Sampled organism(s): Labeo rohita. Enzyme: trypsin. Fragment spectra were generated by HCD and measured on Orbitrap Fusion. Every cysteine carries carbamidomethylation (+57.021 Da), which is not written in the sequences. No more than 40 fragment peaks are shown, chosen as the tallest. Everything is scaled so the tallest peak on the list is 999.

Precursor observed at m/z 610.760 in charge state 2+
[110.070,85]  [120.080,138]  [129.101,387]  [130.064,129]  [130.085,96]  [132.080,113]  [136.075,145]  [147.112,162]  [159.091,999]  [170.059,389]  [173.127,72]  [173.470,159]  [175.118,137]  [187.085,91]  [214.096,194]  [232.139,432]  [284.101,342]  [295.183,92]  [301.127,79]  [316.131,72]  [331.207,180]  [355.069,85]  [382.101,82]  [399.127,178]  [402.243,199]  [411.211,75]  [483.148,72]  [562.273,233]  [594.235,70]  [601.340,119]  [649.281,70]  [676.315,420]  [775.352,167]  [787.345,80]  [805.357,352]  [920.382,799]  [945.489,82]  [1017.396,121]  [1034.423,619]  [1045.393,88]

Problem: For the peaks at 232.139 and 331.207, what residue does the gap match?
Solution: The peaks are 99.068 apart, matching valine (V) with residue mass 99.068.

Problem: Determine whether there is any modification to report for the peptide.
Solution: The answer is no.

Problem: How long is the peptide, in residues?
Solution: Residue count: 10.

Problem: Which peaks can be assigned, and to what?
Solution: 175.118 [y1]; 232.139 [y2]; 331.207 [y3]; 402.243 [y4]; 562.273 [y5]; 676.315 [y6]; 805.357 [y7]; 920.382 [y8]; 1034.423 [y9]; 301.127 [b2]; 787.345 [y7-H2O]; 1017.396 [y9-NH3]; 284.101 [b2-NH3]; 399.127 [b3-NH3]; 159.091 [W immonium]

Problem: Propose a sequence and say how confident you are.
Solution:
- WNDENCAVGR (99%)

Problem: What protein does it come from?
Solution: Macrophage mannose receptor 1-like protein (ROHU_032108, A0A498LHV4), residues 731 to 740; number of other genes with the same peptide: 1.

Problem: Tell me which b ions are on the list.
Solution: b2.

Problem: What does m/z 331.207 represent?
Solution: Assignment for m/z 331.207: y3, i.e. the last 3 residues (VGR), charge 1+.